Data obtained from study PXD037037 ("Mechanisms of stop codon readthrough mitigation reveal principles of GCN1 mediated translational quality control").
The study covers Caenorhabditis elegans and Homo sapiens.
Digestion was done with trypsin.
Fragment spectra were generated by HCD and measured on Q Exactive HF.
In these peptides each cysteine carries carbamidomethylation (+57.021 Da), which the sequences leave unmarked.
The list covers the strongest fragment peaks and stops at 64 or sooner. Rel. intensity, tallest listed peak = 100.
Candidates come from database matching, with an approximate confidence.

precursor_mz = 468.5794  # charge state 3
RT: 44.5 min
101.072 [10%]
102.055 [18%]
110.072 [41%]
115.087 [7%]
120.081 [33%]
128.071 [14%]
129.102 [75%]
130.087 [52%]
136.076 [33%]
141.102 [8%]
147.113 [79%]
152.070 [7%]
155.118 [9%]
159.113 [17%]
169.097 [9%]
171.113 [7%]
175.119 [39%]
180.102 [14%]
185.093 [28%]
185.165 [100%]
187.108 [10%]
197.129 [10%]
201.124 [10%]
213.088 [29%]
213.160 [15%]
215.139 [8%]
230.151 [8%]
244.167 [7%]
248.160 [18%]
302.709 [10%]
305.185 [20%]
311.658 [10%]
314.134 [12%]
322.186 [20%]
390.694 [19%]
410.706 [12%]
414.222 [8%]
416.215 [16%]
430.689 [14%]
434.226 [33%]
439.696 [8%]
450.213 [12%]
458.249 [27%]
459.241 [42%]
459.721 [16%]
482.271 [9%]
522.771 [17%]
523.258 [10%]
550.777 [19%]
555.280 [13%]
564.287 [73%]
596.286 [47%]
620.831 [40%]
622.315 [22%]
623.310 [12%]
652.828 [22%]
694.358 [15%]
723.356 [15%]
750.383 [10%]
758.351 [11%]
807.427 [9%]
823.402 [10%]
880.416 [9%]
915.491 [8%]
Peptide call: VIM[Oxidation]EIRPDEGTK (0.99)
Elemental formula: C59H102N16O21S | Theoretical neutral mass: 1402.7126 Da | Precursor mass error: +2.7 ppm | Bond coverage: 8 of 11 | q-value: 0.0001 | Order taken from the database: I5-D8
Interpreted peaks: y1 +K = 147.113; y2 +T = 248.160; y3 +G = 305.185; y4 +E = 434.226; y8 = 915.491; y8^2 = 458.249; y9^2 +E = 522.771; y10^2 +M[Oxidation] = 596.286; y11^2 +I = 652.828; b2 +VI = 213.160; y1-18 = 129.102; y1-17 = 130.087; y2-18 = 230.151; y4-18 = 416.215; y10-64^2 = 564.287; y11-64^2 = 620.831; a2 = 185.165; int IRPD = 482.271; E immonium = 102.055